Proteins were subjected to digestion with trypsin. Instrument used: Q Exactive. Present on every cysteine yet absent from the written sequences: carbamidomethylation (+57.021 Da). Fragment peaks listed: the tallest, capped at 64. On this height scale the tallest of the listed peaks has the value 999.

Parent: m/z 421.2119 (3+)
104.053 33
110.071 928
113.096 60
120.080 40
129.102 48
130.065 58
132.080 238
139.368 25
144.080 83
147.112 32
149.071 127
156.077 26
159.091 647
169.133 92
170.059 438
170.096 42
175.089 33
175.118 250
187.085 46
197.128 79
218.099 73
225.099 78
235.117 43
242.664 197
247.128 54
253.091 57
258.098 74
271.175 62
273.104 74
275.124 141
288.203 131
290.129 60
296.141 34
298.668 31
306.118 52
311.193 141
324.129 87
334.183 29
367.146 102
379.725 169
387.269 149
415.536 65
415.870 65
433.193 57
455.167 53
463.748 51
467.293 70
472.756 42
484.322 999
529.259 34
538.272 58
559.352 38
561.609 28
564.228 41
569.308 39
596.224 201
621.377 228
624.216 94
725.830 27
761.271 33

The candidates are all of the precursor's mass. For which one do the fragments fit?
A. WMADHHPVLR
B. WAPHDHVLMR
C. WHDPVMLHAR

A

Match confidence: confident, 99%
Fragment matches:
175.118: y1
288.203: y2
387.269: y3
484.322: y4
242.664: y4^2
621.377: y5
311.193: y5^2
379.725: y6^2
472.756: y8^2
538.272: y9^2
271.175: y2-17
467.293: y4-17
463.748: y8-18^2
290.129: a2
415.536: p-17^3
169.133: int. PV-28
197.128: int. PV
225.099: int. DH-28
235.117: int. HP
247.128: int. HH-28
253.091: int. DH
275.124: int. HH
324.129: int. ADH
334.183: int. HPV
455.167: int. MADH
104.053: immonium M
110.071: immonium H
159.091: immonium W
415.870: p-17^3+i